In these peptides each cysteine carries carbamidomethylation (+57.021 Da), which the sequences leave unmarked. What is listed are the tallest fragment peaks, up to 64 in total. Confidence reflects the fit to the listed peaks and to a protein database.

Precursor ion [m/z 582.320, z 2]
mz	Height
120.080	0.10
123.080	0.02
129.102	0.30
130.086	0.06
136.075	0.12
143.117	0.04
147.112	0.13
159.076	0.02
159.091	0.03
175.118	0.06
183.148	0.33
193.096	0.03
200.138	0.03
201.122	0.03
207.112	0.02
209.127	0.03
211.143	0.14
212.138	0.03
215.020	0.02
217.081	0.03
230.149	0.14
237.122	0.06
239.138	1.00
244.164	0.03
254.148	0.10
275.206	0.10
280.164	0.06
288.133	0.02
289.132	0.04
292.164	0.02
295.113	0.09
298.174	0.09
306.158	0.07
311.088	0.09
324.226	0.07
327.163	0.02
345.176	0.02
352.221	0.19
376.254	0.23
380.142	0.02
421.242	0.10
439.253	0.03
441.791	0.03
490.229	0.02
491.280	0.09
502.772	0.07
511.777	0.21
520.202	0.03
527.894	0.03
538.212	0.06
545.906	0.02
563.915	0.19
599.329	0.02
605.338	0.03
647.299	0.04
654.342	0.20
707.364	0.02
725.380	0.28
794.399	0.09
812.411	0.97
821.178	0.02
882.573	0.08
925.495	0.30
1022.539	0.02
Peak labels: 147.112 y(1); 275.206 y(2); 376.254 y(3); 491.280 y(4); 654.342 y(5); 725.380 y(6); 812.411 y(7); 925.495 y(8); 1022.539 y(9); 511.777 y(9)^2; 239.138 b(2); 352.221 b(3); 439.253 b(4); 129.102 y(1)-H2O; 130.086 y(1)-NH3; 707.364 y(6)-H2O; 794.399 y(7)-H2O; 502.772 y(9)-H2O^2; 421.242 b(4)-H2O; 211.143 a(2); 324.226 a(3); 159.076 internal SA; 201.122 internal LS; 212.138 internal TK-H2O; 217.081 internal DT; 230.149 internal TK; 280.164 internal PLS-H2O; 298.174 internal PLS; 327.163 internal DTK-H2O; 345.176 internal DTK; 380.142 internal YDT; 647.299 internal PLSAYD; 136.075 imm(Y)
Top hit: [+27.9949]-LPLSAYDTKK
Est. probability: 90%
Mods: formylation on the N-terminus
Formula: C53H86N12O17
Cleavages seen: 9 of 9
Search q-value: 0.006
Protein: Dolichyl-diphosphooligosaccharide--protein glycosyltransferase subunit 1 (OST1, P41543)
Organism: Saccharomyces cerevisiae
Order not shown by the fragments: none

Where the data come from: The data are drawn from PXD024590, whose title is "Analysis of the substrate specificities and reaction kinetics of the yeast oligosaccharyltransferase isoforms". Source species: Saccharomyces cerevisiae. Conditions of this sample: strain: BY4742 derivative; material: purified oligosaccharyltransferase complex; genotype: OST3 complex only (ost6 deletion, OST3 overexpression, OST4-1D4 tag); extract: tryptic peptides, EndoH deglycosylated. The protease used was trypsin. Peptides were fragmented with HCD and the spectra were recorded on Q Exactive.